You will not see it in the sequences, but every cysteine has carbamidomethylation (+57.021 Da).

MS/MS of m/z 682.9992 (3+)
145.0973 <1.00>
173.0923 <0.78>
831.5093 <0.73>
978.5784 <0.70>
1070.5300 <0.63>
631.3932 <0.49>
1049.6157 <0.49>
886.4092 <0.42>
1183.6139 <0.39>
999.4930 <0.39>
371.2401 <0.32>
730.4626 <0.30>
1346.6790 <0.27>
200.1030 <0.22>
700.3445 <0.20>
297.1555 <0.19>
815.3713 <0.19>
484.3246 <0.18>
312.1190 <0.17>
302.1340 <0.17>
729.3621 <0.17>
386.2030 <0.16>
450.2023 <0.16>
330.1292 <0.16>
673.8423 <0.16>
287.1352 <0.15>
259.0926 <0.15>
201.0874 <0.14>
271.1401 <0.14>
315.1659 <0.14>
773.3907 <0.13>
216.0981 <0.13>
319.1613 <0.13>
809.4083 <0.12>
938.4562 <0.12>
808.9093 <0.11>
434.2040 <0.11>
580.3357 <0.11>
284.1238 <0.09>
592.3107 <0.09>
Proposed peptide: TAEEAAQYLALADHIMGDK
Match probability: 0.99
Also possible: none found
PTMs: none | Formula: C88H139N23O31S | Precursor error: +1.4 ppm | Share of listed intensity explained: 61% | Backbone bonds with an ion: 13 of 18 | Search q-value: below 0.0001
Ions assigned: a2 (145.0973), b2 (173.0923), y10 (1070.5300), y8 (886.4092), y11 (1183.6139), y9 (999.4930), y12 (1346.6790), int(AQ) (200.1030), y6 (700.3445), y7 (815.3713), int(AEE-H2O) (312.1190), b3 (302.1340), y13-NH3^2 (729.3621), y4 (450.2023), int(AEE) (330.1292), y12^2 (673.8423), int(EE) (259.0926), int(AE) (201.0874), int(AAQ) (271.1401), y14^2 (773.3907), y3 (319.1613), y15^2 isotope (809.4083), y15^2 (808.9093), int(AAQY) (434.2040), b3-H2O (284.1238), y11^2 (592.3107)
Likely interfering peptide: VSQAFTVFLPVR, 2+, precursor 682.39. Ions: b3 (315.1659), y3 (371.2401), b4 (386.2030), y4 (484.3246), y5 (631.3932), y6 (730.4626), y7 (831.5093), y8 (978.5784), y9 (1049.6157)

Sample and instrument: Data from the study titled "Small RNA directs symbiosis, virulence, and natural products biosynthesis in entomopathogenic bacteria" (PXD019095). Sample: Photorhabdus laumondii. Protease used: trypsin. Instrument used: Q Exactive.